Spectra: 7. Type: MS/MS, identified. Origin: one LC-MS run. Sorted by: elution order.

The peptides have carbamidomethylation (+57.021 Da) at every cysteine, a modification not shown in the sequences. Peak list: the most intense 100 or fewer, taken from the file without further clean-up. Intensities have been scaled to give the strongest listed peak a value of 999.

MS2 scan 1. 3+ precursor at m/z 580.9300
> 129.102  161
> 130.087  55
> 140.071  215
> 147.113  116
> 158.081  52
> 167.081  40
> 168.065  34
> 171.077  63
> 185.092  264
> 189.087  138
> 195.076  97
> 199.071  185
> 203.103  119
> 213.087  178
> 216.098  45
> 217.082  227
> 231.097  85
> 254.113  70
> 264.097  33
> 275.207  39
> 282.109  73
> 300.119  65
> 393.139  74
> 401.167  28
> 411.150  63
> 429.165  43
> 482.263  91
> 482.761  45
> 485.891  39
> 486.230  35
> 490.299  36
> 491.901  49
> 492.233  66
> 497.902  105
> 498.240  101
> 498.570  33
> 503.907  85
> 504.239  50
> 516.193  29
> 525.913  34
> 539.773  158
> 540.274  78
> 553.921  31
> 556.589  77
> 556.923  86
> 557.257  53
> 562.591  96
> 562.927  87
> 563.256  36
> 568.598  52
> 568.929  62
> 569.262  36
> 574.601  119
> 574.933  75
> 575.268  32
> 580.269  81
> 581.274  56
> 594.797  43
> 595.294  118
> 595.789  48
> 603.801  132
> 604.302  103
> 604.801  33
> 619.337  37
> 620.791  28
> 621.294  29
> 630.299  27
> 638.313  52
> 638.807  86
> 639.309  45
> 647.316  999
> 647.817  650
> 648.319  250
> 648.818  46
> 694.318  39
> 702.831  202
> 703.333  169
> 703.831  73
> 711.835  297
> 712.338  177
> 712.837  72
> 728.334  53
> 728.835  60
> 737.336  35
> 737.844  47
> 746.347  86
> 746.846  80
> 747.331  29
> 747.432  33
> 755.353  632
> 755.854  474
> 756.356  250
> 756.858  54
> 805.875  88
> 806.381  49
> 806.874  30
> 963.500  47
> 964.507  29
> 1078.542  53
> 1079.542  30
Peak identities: 147.113 (y1 +K), 275.207 (y2 +K), 490.299 (y4 +NT), 619.337 (y5 +E), 747.432 (y6 +K), 963.500 (y8 +SE), 482.263 (y8++), 1078.542 (y9 +D), 539.773 (y9++), 603.801 (y10++ +Q), 647.316 (y11++ +S), 711.835 (y12++ +E), 755.353 (y13++ +S), 503.907 (y13+++), 805.875 (y14++ +T), 231.097 (b2 +ET), 129.102 (y1-H2O), 130.087 (y1-NH3), 594.797 (y10-H2O++), 595.294 (y10-NH3++), 638.313 (y11-H2O++), 638.807 (y11-NH3++), 702.831 (y12-H2O++), 746.347 (y13-H2O++), 213.087 (b2-H2O), 300.119 (b3-H2O), 429.165 (b4-H2O), 516.193 (b5-H2O), 203.103 (a2), 574.601 (p-H2O+++), 171.077 (internal TS-H2O), 189.087 (internal TS), 199.071 (internal SE-H2O), 216.098 (internal SQ), 217.082 (internal SE), 482.761 (y8++ M+1), 504.239 (y13+++ M+1), 540.274 (y9++ M+1), 574.933 (p-H2O+++ M+1), 575.268 (p-H2O+++ M+2), 604.302 (y10++ M+1), 604.801 (y10++ M+2), 639.309 (y11-NH3++ M+1), 647.817 (y11++ M+1), 648.319 (y11++ M+2), 648.818 (y11++ M+3), 703.333 (y12-H2O++ M+1), 703.831 (y12-H2O++ M+2), 712.338 (y12++ M+1), 712.837 (y12++ M+2), 746.846 (y13-H2O++ M+1), 755.854 (y13++ M+1), 756.356 (y13++ M+2), 756.858 (y13++ M+3), 806.381 (y14++ M+1), 964.507 (y8 M+1), 1079.542 (y9 M+1)
Rank 1: ETSESQDSEKENTKK via the M+1 peak (prob. 0.90)

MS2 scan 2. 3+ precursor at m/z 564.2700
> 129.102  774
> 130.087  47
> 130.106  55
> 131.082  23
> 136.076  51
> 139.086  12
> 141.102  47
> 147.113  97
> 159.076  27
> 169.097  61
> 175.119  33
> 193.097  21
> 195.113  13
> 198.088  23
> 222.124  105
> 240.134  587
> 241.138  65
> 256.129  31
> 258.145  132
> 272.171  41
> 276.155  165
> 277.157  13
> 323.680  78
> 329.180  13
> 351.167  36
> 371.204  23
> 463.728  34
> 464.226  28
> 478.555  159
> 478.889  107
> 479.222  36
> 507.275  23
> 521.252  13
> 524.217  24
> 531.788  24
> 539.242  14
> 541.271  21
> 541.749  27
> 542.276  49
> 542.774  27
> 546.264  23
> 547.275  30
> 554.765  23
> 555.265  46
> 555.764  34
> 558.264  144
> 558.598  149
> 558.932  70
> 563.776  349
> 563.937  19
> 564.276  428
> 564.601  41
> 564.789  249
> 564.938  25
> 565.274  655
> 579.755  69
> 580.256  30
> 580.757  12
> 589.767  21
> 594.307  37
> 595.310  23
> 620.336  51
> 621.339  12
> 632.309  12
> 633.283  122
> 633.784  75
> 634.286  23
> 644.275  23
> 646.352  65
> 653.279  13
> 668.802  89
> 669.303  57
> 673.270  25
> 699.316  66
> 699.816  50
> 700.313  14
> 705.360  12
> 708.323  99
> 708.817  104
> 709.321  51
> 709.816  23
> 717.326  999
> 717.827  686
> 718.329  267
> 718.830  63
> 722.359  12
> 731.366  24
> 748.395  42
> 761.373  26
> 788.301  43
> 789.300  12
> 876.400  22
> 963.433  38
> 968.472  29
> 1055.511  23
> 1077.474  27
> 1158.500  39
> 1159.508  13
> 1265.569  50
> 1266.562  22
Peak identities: 147.113 (y1 +K), 276.155 (y2 +E), 547.275 (y4 +RD), 646.352 (y5 +V), 323.680 (y5++), 761.373 (y6 +D), 876.400 (y7 +D), 963.433 (y8 +S), 1077.474 (y9 +N), 539.242 (y9++), 589.767 (y10++ +T), 1265.569 (y11 +S), 633.283 (y11++), 668.802 (y12++ +A), 717.326 (y13++ +P), 478.555 (y13+++), 521.252 (y14+++ +K), 258.145 (b2 +EK), 708.323 (b13++), 129.102 (y1-H2O), 130.087 (y1-NH3), 708.817 (y13-NH3++), 240.134 (b2-H2O), 169.097 (b3-H2O++), 699.316 (b13-H2O++), 558.264 (p-H2O+++), 131.082 (internal AS-CO), 159.076 (internal AS), 256.129 (internal PAS), 371.204 (internal DVR), 130.106 (y1-H2O M+1), 241.138 (b2-H2O M+1), 277.157 (y2 M+1), 478.889 (y13+++ M+1), 479.222 (y13+++ M+2), 558.598 (p-H2O+++ M+1), 558.932 (p-H2O+++ M+2), 633.784 (y11++ M+1), 634.286 (y11++ M+2), 669.303 (y12++ M+1), 699.816 (b13-H2O++ M+1), 700.313 (b13-H2O++ M+2), 709.321 (y13-NH3++ M+1), 709.816 (y13-NH3++ M+2), 717.827 (y13++ M+1), 718.329 (y13++ M+2), 718.830 (y13++ M+3), 1266.562 (y11 M+1)
Rank 1: EKPASTNSDDVRDEK (prob. 0.99)

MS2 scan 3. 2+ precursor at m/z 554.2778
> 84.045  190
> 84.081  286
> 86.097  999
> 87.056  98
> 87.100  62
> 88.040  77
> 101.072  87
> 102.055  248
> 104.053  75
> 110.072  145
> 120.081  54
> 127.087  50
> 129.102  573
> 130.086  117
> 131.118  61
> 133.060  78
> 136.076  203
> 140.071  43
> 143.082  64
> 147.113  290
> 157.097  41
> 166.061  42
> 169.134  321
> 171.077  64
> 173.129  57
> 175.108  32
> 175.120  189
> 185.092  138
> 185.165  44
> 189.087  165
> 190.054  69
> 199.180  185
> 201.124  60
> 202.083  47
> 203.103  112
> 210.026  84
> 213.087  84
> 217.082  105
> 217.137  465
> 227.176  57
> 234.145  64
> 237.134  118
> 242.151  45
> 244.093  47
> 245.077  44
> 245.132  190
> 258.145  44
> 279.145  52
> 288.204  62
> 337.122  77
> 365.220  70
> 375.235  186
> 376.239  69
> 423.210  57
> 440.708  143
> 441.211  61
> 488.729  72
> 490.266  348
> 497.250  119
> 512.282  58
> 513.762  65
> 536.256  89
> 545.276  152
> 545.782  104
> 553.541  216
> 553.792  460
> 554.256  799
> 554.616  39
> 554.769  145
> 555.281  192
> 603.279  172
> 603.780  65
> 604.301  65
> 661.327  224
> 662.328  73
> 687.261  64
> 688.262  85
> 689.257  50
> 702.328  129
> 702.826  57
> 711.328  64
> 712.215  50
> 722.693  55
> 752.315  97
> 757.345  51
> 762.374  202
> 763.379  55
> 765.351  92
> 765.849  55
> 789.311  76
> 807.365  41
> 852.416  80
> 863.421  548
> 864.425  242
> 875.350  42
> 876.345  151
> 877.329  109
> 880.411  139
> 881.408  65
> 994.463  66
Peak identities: 175.120 (y1 +R), 375.235 (y3 +TV), 490.266 (y4 +N(deam)), 604.301 (y5 +N), 661.327 (y6 +G), 762.374 (y7 +T), 863.421 (y8 +T), 994.463 (y9 +M), 245.132 (b2 +LM), 423.210 (y8-H2O++), 488.729 (y9-H2O++), 217.137 (a2), 545.276 (p-H2O++), 86.097 (imm L/I), 87.056 (imm N), 104.053 (imm M), 87.100 (imm L/I M+1), 376.239 (y3 M+1), 545.782 (p-H2O++ M+1), 662.328 (y6 M+1), 763.379 (y7 M+1), 864.425 (y8 M+1)
Rank 1: LMTTGNN(deam)TVR (prob. 0.95)

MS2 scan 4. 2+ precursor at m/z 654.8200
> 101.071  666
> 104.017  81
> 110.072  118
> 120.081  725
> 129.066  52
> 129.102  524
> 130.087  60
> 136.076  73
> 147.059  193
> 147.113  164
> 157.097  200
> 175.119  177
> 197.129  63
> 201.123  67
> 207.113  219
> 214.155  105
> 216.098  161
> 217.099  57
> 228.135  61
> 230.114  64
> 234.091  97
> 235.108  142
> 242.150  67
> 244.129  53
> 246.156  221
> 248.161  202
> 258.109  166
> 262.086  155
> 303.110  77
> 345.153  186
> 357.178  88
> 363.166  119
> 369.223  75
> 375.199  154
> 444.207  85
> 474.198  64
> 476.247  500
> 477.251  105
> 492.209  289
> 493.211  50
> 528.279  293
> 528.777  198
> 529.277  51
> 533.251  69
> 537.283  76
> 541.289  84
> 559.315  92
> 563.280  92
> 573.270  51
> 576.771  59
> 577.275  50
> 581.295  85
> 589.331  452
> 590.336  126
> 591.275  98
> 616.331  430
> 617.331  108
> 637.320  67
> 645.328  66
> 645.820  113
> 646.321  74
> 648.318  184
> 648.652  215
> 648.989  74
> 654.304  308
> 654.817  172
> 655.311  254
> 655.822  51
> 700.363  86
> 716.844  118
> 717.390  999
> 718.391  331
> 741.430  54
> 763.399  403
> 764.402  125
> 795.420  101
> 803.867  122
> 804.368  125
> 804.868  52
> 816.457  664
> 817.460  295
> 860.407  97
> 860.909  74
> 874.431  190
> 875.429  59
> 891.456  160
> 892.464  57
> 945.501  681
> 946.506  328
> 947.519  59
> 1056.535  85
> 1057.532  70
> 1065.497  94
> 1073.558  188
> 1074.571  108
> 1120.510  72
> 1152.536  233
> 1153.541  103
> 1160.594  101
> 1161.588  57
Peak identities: 175.119 (y1 +R), 246.156 (y2 +A), 375.199 (y3 +E), 476.247 (y4 +T), 589.331 (y5 +I), 717.390 (y6 +Q), 816.457 (y7 +V), 945.501 (y8 +E), 1073.558 (y9 +Q), 537.283 (y9++), 1160.594 (y10 +S), 235.108 (b2 +FS), 363.166 (b3 +Q), 492.209 (b4 +E), 591.275 (b5 +V), 700.363 (y6-NH3), 1056.535 (y9-NH3), 528.279 (y9-H2O++), 345.153 (b3-H2O), 474.198 (b4-H2O), 573.270 (b5-H2O), 207.113 (a2), 563.280 (a5), 645.328 (p-H2O++), 645.820 (p-NH3++), 214.155 (internal QI-CO), 216.098 (internal SQ), 228.135 (internal VQ), 230.114 (internal QE-CO), 242.150 (internal QI), 258.109 (internal QE), 357.178 (internal QEV), 444.207 (internal SQEV), 101.071 (imm Q), 120.081 (imm F), 217.099 (internal SQ M+1), 477.251 (y4 M+1), 493.211 (b4 M+1), 528.777 (y9-H2O++ M+1), 529.277 (y9-H2O++ M+2), 590.336 (y5 M+1), 646.321 (p-NH3++ M+1), 718.391 (y6 M+1), 817.460 (y7 M+1), 946.506 (y8 M+1), 1057.532 (y9-NH3 M+1), 1074.571 (y9 M+1), 1161.588 (y10 M+1)
Rank 1: FSQEVQITEAR via the M+1 peak (prob. 0.90)

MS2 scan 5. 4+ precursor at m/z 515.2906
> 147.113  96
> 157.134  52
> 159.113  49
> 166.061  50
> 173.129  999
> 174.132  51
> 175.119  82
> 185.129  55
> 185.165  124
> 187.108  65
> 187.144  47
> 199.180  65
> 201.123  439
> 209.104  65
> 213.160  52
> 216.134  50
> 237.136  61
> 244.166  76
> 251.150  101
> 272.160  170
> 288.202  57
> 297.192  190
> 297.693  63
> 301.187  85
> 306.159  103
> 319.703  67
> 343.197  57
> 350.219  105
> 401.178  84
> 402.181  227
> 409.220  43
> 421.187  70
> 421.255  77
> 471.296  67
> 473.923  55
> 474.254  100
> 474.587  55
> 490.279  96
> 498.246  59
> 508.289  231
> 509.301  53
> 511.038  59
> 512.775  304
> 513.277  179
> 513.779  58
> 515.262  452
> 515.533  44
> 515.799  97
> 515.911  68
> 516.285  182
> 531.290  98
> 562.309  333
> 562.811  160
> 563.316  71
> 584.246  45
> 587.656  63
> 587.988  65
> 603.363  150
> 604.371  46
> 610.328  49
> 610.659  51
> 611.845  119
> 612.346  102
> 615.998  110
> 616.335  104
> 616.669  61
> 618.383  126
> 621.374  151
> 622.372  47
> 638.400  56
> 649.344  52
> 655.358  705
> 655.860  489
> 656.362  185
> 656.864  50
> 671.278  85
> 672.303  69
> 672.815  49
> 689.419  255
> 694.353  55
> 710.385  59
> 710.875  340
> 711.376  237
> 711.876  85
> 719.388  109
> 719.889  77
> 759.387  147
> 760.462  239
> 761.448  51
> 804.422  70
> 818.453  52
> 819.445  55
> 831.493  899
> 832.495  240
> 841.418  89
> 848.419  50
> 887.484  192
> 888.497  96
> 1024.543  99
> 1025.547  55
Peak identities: 147.113 (y1 +K), 244.166 (y2 +P), 301.187 (y3 +G), 759.387 (y7), 887.484 (y8 +K), 1024.543 (y9 +H), 512.775 (y9++), 562.309 (y10++ +V), 611.845 (y11++ +V), 655.358 (y12++ +S), 719.388 (y13++ +Q), 819.445 (y15++ +SL), 615.998 (y17+++ +HA), 213.160 (b2 +VL), 350.219 (b3 +H), 421.255 (b4 +A), 508.289 (b5 +S), 621.374 (b6 +L), 710.385 (y13-H2O++), 710.875 (y13-NH3++), 490.279 (b5-H2O), 603.363 (b6-H2O), 818.453 (b8-H2O), 185.165 (a2), 511.038 (p-NH3++++), 272.160 (internal ASL), 409.220 (internal LHAS), 513.277 (y9++ M+1), 513.779 (y9++ M+2), 562.811 (y10++ M+1), 563.316 (y10++ M+2), 604.371 (b6-H2O M+1), 612.346 (y11++ M+1), 616.335 (y17+++ M+1), 616.669 (y17+++ M+2), 622.372 (b6 M+1), 655.860 (y12++ M+1), 656.362 (y12++ M+2), 656.864 (y12++ M+3), 711.376 (y13-NH3++ M+1), 711.876 (y13-NH3++ M+2), 719.889 (y13++ M+1), 1025.547 (y9 M+1)
Rank 1: VLHASLQSVVHKEESLGPK (prob. 0.99)

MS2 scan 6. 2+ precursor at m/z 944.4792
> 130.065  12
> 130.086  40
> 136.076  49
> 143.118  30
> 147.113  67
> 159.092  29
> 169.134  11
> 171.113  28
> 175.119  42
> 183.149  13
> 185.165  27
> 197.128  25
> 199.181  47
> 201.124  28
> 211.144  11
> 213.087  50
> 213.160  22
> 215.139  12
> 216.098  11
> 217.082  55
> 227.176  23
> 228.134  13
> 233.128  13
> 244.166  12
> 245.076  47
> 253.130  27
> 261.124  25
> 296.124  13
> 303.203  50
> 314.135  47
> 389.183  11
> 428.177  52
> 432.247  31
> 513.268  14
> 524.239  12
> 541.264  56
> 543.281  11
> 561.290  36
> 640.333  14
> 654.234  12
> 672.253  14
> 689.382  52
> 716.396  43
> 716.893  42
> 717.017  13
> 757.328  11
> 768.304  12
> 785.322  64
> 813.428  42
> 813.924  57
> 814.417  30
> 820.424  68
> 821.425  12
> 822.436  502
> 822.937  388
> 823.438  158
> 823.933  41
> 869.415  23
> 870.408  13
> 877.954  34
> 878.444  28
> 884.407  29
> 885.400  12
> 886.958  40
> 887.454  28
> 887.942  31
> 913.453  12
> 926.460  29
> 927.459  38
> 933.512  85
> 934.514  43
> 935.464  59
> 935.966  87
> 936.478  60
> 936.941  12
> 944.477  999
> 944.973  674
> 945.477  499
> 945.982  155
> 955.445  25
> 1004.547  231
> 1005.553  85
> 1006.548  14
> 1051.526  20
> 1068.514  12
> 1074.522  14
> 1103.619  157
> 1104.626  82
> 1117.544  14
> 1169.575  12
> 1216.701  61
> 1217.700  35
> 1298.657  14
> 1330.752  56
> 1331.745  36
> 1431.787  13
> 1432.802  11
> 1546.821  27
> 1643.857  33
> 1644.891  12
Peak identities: 147.113 (y1 +K), 303.203 (y3 +GV), 432.247 (y4 +E), 561.290 (y5 +E), 689.382 (y6 +K), 820.424 (y7 +M), 933.512 (y8 +L), 1004.547 (y9 +A), 1103.619 (y10 +V), 1216.701 (y11 +L), 1330.752 (y12 +N), 1431.787 (y13 +T), 716.396 (y13++), 1546.821 (y14 +D), 1643.857 (y15 +P), 822.436 (y15++), 886.958 (y16++ +E), 245.076 (b2 +DE), 672.253 (b6), 785.322 (b7 +L), 884.407 (b8 +V), 955.445 (b9 +A), 1068.514 (b10 +L), 130.086 (y1-NH3), 543.281 (y5-H2O), 813.428 (y15-H2O++), 813.924 (y15-NH3++), 877.954 (y16-H2O++), 878.444 (y16-NH3++), 654.234 (b6-H2O), 768.304 (b7-NH3), 217.082 (a2), 314.135 (a3), 935.464 (p-H2O++), 935.966 (p-NH3++), 944.477 (p++), 143.118 (internal VA-CO), 171.113 (internal VA), 185.165 (internal LV-CO), 213.087 (internal PD), 213.160 (internal LV), 216.098 (internal TN), 228.134 (internal NL), 389.183 (internal MKE), 428.177 (internal PDTN), 541.264 (internal PDTNL), 640.333 (internal PDTNLV), 716.893 (y13++ M+1), 821.425 (y7 M+1), 822.937 (y15++ M+1), 823.438 (y15++ M+2), 823.933 (y15++ M+3), 887.454 (y16++ M+1), 934.514 (y8 M+1), 944.973 (p++ M+1), 945.477 (p++ M+2), 945.982 (p++ M+3), 1005.553 (y9 M+1), 1006.548 (y9 M+2), 1104.626 (y10 M+1), 1217.700 (y11 M+1), 1331.745 (y12 M+1), 1432.802 (y13 M+1)
Rank 1: DEPDTNLVALMKEEGVK (prob. 0.99)

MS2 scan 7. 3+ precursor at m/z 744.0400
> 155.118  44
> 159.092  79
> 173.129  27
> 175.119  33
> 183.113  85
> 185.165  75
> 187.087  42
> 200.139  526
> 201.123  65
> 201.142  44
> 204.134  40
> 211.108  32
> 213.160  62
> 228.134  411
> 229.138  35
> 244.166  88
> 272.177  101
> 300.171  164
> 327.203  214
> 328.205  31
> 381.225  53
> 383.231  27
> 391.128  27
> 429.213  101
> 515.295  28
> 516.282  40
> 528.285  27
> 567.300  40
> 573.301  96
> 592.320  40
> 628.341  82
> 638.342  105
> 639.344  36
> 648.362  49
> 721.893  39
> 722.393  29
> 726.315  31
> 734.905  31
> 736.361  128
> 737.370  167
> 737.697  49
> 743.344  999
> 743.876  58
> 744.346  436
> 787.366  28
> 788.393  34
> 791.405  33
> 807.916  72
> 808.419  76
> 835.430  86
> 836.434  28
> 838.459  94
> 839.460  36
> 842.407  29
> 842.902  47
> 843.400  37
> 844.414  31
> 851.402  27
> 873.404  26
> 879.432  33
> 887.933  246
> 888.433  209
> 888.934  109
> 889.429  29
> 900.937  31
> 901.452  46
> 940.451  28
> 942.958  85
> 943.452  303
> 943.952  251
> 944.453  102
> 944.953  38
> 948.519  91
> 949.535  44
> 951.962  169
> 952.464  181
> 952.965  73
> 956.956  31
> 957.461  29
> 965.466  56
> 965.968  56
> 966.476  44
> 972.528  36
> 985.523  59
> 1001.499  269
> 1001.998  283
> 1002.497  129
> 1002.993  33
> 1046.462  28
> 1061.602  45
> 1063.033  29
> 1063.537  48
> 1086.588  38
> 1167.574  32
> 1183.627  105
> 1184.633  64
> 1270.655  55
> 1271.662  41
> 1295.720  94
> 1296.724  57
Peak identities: 204.134 (y2 +GK), 516.282 (y6), 573.301 (y7 +G), 736.361 (y8 +Y), 835.430 (y9 +V), 948.519 (y10 +L), 1061.602 (y11 +L), 1295.720 (y13 +PH), 648.362 (y13++), 721.893 (y14++ +F), 807.916 (y16++ +GD), 887.933 (y17++ +C), 951.962 (y18++ +Q), 1001.499 (y19++ +V), 228.134 (b2 +NL), 327.203 (b3 +V), 879.432 (y17-NH3++), 942.958 (y18-H2O++), 943.452 (y18-NH3++), 211.108 (b2-NH3), 940.451 (b17-H2O++), 200.139 (a2), 185.165 (internal LV-CO), 213.160 (internal LV), 201.142 (a2 M+1), 229.138 (b2 M+1), 328.205 (b3 M+1), 722.393 (y14++ M+1), 737.370 (y8 M+1), 808.419 (y16++ M+1), 836.434 (y9 M+1), 888.433 (y17++ M+1), 888.934 (y17++ M+2), 889.429 (y17++ M+3), 943.952 (y18-NH3++ M+1), 944.453 (y18-NH3++ M+2), 944.953 (y18-NH3++ M+3), 952.464 (y18++ M+1), 952.965 (y18++ M+2), 1001.998 (y19++ M+1), 1002.497 (y19++ M+2), 1002.993 (y19++ M+3), 1296.724 (y13 M+1)
Rank 1: NLVQCGDFPHLLVYGPSGAGK via the M+1 peak (prob. 0.90)

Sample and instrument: The sample was obtained from Homo sapiens. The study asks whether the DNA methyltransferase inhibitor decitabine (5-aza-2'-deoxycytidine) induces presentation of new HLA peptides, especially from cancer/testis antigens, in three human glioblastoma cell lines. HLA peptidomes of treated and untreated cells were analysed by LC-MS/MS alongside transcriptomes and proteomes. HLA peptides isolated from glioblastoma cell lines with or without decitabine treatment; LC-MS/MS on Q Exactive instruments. Recorded for this sample: material: glioblastoma cell line cells. The experiment used HCD for fragmentation.